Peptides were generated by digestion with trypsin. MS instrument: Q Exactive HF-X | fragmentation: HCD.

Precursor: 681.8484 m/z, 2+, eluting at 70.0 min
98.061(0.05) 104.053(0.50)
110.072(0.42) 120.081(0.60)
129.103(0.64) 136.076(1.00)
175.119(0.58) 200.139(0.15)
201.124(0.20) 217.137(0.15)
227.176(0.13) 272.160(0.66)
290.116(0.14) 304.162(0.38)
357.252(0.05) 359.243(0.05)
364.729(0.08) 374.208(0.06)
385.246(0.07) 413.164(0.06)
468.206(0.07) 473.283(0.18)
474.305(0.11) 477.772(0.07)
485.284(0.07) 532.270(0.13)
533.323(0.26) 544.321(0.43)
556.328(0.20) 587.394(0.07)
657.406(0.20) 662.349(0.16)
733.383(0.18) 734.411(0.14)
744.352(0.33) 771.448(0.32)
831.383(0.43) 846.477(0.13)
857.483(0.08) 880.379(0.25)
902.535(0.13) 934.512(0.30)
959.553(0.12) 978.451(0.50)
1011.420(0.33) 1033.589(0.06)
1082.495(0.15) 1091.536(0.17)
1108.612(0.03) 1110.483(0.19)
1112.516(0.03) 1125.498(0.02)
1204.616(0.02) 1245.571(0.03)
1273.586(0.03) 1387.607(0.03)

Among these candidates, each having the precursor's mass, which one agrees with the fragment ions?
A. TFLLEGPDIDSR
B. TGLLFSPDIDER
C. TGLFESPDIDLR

B, TGLLFSPDIDER.

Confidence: 99%
Peak annotations: Imm-F = 120.08 | y1 = 175.12 | b3 = 272.16 | y2 = 304.16 | a4 = 357.25 | b4 = 385.25 | y4 = 532.27 | y6 = 744.35 | y7 = 831.38 | y8 = 978.45 | y9 = 1091.54 | y10 = 1204.62
Further peaks fit a co-eluting peptide: TGMILLAGEITSR (2+, m/z 681.38): b3 = 290.12 | y6 = 662.35 | y7 = 733.38 | y9 = 959.55